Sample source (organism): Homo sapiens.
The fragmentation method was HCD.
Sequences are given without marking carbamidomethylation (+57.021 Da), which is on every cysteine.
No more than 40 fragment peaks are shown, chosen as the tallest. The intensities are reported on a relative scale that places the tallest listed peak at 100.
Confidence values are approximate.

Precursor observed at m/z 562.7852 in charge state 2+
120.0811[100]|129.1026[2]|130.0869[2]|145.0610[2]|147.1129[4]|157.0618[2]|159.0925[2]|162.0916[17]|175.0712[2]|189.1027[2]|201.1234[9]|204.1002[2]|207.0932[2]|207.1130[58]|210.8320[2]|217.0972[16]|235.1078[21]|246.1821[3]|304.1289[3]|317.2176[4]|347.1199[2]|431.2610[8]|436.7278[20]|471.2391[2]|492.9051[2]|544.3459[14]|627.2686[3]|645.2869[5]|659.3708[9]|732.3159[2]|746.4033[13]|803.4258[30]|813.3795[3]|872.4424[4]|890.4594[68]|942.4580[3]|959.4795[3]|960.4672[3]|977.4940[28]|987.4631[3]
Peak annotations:
147.1129 → y1 +K
246.1821 → y2 +V
317.2176 → y3 +A
431.2610 → y4 +N
544.3459 → y5 +L
659.3708 → y6 +D
746.4033 → y7 +S
803.4258 → y8 +G
890.4594 → y9 +S
977.4940 → y10 +S
235.1078 → b2 +FS
129.1026 → y1-H2O
130.0869 → y1-NH3
872.4424 → y9-H2O
436.7278 → y9-H2O^2
959.4795 → y10-H2O
960.4672 → y10-NH3
217.0972 → b2-H2O
304.1289 → b3-H2O
207.1130 → a2
145.0610 → int. SG
157.0618 → int. SS-H2O
175.0712 → int. SS
347.1199 → int. SGSD
120.0811 → imm(F)
Peptide call: FSSGSDLNAVK (prob. 99%)
Modified residues: none
Formula: C48H77N13O18
Precursor mass error: +4.3 ppm
Protein: Ethylmalonyl-CoA decarboxylase (ECHDC1, Q9NTX5)
Location: 111-121
Protein's organism: Homo sapiens
Precursor neutral mass: 1123.556 Da
Order taken from the database: none